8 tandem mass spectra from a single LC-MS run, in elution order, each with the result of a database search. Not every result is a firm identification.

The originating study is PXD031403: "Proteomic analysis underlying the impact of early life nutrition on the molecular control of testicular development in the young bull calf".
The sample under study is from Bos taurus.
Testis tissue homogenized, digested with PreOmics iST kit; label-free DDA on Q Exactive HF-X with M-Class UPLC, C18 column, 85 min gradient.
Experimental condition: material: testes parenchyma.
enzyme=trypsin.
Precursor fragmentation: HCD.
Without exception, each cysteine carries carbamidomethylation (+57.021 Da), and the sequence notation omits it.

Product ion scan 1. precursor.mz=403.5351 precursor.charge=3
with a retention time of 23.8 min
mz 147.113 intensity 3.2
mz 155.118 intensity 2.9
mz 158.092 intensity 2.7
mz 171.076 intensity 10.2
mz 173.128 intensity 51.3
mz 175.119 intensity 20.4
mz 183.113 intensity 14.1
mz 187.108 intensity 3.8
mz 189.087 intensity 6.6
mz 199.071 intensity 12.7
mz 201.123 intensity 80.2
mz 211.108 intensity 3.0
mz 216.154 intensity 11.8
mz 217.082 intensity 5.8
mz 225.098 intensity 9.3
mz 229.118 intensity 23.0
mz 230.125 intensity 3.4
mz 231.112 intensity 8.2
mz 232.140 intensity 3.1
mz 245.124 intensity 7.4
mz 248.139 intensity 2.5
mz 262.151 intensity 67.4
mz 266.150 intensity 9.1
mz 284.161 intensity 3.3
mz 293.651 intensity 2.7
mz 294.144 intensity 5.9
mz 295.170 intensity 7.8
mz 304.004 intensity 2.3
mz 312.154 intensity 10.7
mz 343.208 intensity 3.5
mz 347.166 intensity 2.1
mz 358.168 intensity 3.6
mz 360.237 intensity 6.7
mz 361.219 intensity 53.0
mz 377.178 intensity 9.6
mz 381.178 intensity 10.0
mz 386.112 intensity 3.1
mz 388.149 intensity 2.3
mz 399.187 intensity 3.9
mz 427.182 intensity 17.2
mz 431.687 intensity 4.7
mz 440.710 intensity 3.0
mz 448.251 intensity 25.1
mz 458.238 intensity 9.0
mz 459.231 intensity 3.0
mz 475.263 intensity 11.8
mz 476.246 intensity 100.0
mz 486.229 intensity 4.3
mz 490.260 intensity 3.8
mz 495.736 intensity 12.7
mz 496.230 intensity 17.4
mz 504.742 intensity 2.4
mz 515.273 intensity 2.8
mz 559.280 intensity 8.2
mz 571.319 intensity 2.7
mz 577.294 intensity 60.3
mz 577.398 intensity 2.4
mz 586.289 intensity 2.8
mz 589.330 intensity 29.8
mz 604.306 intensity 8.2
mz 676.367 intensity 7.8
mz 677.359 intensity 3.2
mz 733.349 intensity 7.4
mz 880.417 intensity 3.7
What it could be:
#1 TVQFEEN(deam)GRK (moderate, 70%)
#2 TVQFEENGR(cit)K (very weak, 15%)
These differ only in where the modification sits.
Measured neutral mass: 1207.583 Da
Identified fragments for the first candidate: 147.113 (y1) | 173.128 (a2) | 183.113 (b2-18) | 201.123 (b2) | 293.651 (y5-18(2+)) | 294.144 (y5-17(2+)) | 312.154 (b3-17) | 343.208 (y3-17) | 358.168 (y6-18(2+)) | 360.237 (y3) | 440.710 (y7(2+)) | 458.238 (b4-18) | 475.263 (y4) | 476.246 (b4) | 495.736 (y8-18(2+)) | 496.230 (y8-17(2+)) | 504.742 (y8(2+)) | 586.289 (y5-18) | 604.306 (y5) | 733.349 (y6) | 880.417 (y7)

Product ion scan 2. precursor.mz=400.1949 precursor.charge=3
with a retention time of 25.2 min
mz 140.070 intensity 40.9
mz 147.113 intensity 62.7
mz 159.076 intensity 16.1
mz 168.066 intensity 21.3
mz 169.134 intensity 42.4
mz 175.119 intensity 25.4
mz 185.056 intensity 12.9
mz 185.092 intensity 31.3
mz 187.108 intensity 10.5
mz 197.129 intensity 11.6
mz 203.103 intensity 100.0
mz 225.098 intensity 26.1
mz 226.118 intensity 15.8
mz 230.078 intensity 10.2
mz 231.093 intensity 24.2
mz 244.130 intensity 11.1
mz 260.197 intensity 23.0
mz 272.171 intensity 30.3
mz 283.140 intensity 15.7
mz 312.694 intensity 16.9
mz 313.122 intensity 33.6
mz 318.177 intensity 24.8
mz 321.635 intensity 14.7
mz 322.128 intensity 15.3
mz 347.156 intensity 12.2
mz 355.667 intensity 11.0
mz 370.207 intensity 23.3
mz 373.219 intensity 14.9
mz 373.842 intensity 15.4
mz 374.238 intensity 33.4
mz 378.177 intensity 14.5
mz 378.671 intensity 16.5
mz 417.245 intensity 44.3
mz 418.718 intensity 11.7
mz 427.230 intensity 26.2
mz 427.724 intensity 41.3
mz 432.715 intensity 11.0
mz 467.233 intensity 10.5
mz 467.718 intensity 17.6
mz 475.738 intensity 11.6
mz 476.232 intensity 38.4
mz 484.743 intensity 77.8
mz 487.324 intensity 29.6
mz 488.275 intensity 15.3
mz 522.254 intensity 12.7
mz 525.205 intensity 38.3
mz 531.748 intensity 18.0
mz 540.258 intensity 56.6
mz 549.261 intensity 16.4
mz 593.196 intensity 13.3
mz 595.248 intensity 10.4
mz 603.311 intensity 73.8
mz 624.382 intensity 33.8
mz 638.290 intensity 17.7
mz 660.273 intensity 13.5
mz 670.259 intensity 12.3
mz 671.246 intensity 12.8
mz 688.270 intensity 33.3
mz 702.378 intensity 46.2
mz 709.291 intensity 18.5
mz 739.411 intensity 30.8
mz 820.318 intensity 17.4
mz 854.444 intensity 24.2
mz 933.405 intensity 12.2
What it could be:
#1 TENN(deam)DHINLK (moderate, 65%)
#2 TEN(deam)NDHINLK (very weak, 30%)
These differ only in where the modification sits.
Measured neutral mass: 1197.563 Da
Identified fragments for the first candidate: 147.113 (y1) | 203.103 (a2) | 230.078 (int(NN(deam))) | 231.093 (b2) | 260.197 (y2) | 312.694 (y5(2+)) | 370.207 (y6(2+)) | 374.238 (y3) | 418.718 (y7-18(2+)) | 427.724 (y7(2+)) | 475.738 (y8-18(2+)) | 476.232 (y8-17(2+)) | 484.743 (y8(2+)) | 487.324 (y4) | 540.258 (y9-18(2+)) | 549.261 (y9(2+)) | 624.382 (y5) | 739.411 (y6) | 854.444 (y7)

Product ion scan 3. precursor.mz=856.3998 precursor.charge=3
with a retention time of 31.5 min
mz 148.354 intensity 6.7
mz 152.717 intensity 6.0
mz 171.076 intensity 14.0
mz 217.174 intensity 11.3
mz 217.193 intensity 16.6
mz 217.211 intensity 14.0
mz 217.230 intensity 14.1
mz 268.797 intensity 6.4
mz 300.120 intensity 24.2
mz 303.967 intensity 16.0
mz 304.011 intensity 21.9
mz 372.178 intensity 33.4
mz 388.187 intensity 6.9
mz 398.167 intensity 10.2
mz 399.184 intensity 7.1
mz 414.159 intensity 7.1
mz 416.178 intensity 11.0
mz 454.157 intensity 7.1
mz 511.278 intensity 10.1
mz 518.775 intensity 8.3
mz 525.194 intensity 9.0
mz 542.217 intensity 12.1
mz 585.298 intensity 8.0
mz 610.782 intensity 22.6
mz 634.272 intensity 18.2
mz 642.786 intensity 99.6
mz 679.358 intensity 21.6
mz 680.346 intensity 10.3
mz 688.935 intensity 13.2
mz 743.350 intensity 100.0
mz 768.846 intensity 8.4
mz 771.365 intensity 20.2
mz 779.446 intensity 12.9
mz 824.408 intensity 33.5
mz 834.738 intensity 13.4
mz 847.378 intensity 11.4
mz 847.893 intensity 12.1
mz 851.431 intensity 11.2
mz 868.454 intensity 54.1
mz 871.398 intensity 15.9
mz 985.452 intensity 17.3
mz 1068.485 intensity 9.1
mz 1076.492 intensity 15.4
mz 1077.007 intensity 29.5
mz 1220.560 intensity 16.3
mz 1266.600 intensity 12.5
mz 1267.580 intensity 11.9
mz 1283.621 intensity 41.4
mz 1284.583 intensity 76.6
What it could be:
#1 GETGAP(ox)GLKGENGVP(ox)GENGAP(ox)GPM(ox)GPR (very weak, 20%)
#2 GETGAP(ox)GLKGENGVP(ox)GENGAP(ox)GP(ox)MGPR (very weak, 5%)
#3 GETGAP(ox)GLKGENGVP(ox)GENGAP(ox)GPMGP(ox)R (very weak, 5%)
#4 other (moderate, 70%)
These differ only in where the modification sits.
Measured neutral mass: 2566.178 Da
Identified fragments for the first candidate: 171.076 (int(P(ox)G)) | 300.120 (int(P(ox)GE)) | 372.178 (y7(2+)) | 398.167 (b5-18) | 399.184 (y8-17(2+)) | 414.159 (int(P(ox)GEN)) | 416.178 (b5) | 542.217 (int(P(ox)GENGA)) | 610.782 (y13-64(2+)) | 634.272 (y13-17(2+)) | 642.786 (y13(2+)) | 743.350 (y7) | 768.846 (y16-18(2+)) | 985.452 (y10) | 1220.560 (y13-64) | 1266.600 (b14-17) | 1283.621 (b14)

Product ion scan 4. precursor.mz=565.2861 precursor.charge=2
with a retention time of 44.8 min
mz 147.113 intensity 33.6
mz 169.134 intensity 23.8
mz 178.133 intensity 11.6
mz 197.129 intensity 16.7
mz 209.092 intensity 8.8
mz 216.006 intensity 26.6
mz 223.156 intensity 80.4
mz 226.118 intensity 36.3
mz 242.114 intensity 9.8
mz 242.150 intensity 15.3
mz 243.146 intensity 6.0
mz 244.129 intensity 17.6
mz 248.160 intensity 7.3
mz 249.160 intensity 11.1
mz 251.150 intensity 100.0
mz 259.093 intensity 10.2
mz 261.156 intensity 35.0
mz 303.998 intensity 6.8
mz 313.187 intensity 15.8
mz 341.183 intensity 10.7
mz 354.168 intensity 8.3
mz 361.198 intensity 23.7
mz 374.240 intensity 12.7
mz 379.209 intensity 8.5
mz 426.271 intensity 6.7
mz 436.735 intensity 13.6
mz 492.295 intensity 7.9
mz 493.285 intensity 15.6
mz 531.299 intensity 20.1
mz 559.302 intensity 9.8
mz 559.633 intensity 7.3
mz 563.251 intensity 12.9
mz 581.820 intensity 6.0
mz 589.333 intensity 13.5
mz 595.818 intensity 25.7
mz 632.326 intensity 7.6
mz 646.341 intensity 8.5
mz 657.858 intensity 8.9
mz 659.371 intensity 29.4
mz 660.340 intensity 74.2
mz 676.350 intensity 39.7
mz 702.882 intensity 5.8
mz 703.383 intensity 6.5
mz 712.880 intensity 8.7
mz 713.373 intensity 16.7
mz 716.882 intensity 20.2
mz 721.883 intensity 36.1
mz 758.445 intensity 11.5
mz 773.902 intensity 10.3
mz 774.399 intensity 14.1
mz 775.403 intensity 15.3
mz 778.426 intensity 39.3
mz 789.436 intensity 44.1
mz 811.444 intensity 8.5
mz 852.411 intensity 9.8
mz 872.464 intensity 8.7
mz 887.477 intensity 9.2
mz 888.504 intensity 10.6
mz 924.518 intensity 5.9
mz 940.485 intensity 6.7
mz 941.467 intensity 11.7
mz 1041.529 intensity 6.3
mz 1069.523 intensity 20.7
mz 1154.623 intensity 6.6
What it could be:
#1 AADPWAAASAAK (moderate, 65%)
#2 other (very weak, 35%)
Measured neutral mass: 1128.558 Da
Identified fragments: 147.113 (y1) | 436.735 (y9(2+)) | 589.333 (y7) | 775.403 (y8) | 872.464 (y9)

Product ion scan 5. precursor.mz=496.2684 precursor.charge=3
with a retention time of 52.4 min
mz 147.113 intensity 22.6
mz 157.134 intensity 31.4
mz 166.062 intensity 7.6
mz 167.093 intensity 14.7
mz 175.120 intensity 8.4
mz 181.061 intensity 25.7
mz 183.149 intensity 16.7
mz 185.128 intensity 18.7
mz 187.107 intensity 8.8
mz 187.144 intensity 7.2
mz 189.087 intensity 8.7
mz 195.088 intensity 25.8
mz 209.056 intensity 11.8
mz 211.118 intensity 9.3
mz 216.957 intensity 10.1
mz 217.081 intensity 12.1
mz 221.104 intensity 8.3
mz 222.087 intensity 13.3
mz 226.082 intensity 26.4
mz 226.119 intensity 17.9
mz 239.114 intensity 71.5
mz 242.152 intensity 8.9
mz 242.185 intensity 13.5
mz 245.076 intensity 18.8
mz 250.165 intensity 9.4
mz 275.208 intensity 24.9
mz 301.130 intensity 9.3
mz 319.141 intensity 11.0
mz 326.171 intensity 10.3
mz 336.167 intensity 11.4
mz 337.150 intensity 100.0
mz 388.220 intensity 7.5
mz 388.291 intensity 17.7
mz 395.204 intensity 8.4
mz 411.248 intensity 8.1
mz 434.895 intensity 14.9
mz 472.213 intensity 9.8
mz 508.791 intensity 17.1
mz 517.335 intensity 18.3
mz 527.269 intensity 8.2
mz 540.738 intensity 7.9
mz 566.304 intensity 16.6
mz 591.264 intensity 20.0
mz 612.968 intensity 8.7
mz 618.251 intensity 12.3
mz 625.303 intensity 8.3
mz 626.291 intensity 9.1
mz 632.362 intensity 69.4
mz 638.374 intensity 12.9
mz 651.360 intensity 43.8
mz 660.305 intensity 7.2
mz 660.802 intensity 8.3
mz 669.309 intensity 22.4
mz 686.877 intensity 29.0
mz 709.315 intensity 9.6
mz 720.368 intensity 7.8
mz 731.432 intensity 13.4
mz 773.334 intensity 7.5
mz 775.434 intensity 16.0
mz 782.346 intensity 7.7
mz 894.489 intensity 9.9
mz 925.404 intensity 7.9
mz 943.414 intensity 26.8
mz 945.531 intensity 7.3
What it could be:
#1 SLDPGDIRDELKK isolated at M+1 (very strong, 99%)
PTMs: none
Elemental formula: C63H108N18O23
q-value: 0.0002
Measured neutral mass: 1485.783 Da (M+1 peak)
Identified fragments: 147.113 (y1) | 250.165 (y4-18(2+)) | 275.208 (y2) | 388.291 (y3) | 508.791 (y8(2+)) | 517.335 (y4) | 632.362 (y5)

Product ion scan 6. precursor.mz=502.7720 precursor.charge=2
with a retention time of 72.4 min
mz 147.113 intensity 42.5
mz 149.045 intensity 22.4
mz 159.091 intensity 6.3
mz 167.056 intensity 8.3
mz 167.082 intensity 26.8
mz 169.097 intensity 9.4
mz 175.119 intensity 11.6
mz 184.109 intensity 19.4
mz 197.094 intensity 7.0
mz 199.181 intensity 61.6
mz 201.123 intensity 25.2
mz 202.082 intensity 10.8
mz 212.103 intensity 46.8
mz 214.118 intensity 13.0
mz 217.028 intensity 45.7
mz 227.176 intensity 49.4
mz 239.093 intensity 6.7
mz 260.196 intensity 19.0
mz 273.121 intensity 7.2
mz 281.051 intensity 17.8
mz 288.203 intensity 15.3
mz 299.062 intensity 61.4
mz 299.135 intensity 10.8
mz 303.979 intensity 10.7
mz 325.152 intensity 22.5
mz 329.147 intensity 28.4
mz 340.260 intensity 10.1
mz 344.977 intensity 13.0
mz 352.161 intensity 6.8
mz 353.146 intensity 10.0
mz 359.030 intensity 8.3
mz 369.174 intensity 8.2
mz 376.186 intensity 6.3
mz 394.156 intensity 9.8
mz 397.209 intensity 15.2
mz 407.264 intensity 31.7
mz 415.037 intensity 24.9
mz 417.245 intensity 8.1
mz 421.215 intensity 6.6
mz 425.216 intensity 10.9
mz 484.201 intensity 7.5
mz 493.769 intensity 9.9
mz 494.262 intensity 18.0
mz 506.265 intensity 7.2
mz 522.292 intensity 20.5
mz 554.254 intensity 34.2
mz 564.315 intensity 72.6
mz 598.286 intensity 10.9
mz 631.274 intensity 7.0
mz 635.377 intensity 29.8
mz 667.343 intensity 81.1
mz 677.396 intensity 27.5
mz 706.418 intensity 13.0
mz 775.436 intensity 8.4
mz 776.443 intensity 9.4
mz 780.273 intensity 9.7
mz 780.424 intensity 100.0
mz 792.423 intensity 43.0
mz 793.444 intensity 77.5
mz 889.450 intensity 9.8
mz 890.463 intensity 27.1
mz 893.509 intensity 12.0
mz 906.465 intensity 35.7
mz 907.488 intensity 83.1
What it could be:
#1 PNSALDFLK (very strong, 99%)
PTMs: none
Elemental formula: C46H73N11O14
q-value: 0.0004
Measured neutral mass: 1003.529 Da
Identified fragments: 147.113 (y1) | 184.109 (a2) | 212.103 (b2) | 260.196 (y2) | 273.121 (int(NSA)) | 299.135 (b3) | 352.161 (b4-18) | 353.146 (b4-17) | 376.186 (int(LDF)) | 407.264 (y3) | 493.769 (precursor-18(2+)) | 494.262 (precursor-17(2+)) | 522.292 (y4) | 598.286 (b6) | 635.377 (y5) | 706.418 (y6) | 775.436 (y7-18) | 793.444 (y7) | 890.463 (y8-17) | 907.488 (y8)

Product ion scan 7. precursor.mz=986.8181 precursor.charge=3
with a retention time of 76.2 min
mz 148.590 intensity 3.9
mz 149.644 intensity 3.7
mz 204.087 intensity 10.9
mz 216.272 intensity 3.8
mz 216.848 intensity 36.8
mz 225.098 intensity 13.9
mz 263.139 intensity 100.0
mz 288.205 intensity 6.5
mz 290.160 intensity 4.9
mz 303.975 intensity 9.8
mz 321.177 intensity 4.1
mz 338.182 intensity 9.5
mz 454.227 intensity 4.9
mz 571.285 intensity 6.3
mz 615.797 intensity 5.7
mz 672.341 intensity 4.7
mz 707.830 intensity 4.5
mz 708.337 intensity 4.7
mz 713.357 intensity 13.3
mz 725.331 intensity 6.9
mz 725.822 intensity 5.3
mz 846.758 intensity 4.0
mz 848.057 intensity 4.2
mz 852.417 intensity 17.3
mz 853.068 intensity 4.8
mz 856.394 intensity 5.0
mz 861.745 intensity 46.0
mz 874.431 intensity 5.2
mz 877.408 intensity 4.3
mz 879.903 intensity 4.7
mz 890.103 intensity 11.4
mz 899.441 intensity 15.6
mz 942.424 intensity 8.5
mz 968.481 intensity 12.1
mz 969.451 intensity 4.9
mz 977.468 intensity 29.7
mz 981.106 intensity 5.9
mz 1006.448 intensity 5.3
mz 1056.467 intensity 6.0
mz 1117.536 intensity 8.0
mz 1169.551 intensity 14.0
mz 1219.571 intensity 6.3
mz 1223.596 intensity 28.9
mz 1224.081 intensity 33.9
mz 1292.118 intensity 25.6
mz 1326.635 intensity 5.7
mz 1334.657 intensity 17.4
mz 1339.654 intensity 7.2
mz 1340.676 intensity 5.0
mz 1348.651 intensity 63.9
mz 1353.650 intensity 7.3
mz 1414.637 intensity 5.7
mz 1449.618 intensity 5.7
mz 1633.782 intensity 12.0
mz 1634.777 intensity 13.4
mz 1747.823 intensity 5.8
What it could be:
#1 VVGGREN(deam)GGDNLPSPTGSGDRPLPDHIPF (strong, 85%)
#2 other (very weak, 15%)
PTMs: deamidation on N7
Elemental formula: C127H196N38O44
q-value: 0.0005
Measured neutral mass: 2957.432 Da
Identified fragments: 263.139 (y2) | 713.357 (b7) | 942.424 (b10) | 1056.467 (b11) | 1117.536 (b23(2+)) | 1169.551 (b12) | 1223.596 (b25(2+)) | 1292.118 (b26(2+)) | 1339.654 (b27-18(2+)) | 1348.651 (b27(2+)) | 1353.650 (b14)

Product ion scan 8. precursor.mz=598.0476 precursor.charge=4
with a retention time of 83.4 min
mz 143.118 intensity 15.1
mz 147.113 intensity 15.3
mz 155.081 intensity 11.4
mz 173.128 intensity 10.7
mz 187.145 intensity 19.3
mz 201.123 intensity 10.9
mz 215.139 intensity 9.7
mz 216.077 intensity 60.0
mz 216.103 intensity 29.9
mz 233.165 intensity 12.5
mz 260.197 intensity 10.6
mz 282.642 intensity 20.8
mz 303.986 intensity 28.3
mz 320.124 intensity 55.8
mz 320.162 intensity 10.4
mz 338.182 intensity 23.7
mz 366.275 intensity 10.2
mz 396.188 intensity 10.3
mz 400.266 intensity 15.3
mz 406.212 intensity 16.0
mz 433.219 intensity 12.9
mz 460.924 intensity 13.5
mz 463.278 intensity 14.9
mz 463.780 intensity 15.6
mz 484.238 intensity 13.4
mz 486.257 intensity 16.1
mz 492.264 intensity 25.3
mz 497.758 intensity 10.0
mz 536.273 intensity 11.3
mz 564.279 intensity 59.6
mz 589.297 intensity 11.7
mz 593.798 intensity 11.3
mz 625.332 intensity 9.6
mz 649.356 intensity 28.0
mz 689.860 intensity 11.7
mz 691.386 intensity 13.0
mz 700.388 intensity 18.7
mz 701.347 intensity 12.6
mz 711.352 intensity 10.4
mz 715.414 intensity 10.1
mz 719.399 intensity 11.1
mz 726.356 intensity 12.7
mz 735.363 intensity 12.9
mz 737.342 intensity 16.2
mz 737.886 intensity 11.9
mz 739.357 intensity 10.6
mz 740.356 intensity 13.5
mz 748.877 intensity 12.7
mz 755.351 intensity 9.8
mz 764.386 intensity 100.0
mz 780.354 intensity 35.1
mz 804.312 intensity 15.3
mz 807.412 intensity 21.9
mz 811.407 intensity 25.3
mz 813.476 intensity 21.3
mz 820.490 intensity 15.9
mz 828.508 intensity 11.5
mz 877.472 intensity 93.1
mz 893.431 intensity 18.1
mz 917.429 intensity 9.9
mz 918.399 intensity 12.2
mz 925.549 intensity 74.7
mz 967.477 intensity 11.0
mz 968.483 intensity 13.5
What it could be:
#1 AVEHLDDLPGALSELSDLHAHK with a sodium ion in place of a proton (+21.982 Da); the site is not settled (weak, 40%)
#2 other (weak, 60%)
Measured neutral mass: 2388.161 Da
Identified fragments: 143.118 (a2) | 147.113 (y1) | 338.182 (y3-17) | 492.264 (y4) | 536.273 (y9(2+)) | 593.798 (precursor-17(4+)) | 726.356 (b14-18(2+)) | 740.356 (y20(3+)) | 748.877 (y14(2+)) | 780.354 (b7) | 807.412 (y7) | 893.431 (b8) | 968.483 (y18-17(2+))